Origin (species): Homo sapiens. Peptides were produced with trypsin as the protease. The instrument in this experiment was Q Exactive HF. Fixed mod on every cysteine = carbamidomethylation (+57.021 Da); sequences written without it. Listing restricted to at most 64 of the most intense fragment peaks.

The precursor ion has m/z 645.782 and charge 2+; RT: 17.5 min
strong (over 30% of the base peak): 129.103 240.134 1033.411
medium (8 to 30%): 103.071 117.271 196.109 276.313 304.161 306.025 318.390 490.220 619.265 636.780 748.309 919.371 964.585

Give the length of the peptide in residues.
Number of residues: 11.

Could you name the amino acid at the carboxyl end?
Arginine, i.e. R.

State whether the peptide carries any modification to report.
The answer is no.

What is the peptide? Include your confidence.
EKNGNEEGEER (0.99)

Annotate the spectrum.
y9 1033.41, b2-H2O 240.13, y5 619.27, y2 304.16, y8 919.37, prec-H2O^2 636.78, y6 748.31, y4 490.22

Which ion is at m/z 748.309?
m/z 748.309 is y6: the last 6 residues (EEGEER), charge 1+.

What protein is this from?
BOS complex subunit NOMO1 (NOMO1, Q15155), residues 722 to 732 (other genes whose proteins hold it: 2).

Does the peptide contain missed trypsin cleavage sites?
The enzyme failed to cut after K2, giving a count of 1.

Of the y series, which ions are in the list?
y2, y4, y5, y6, y8 and y9.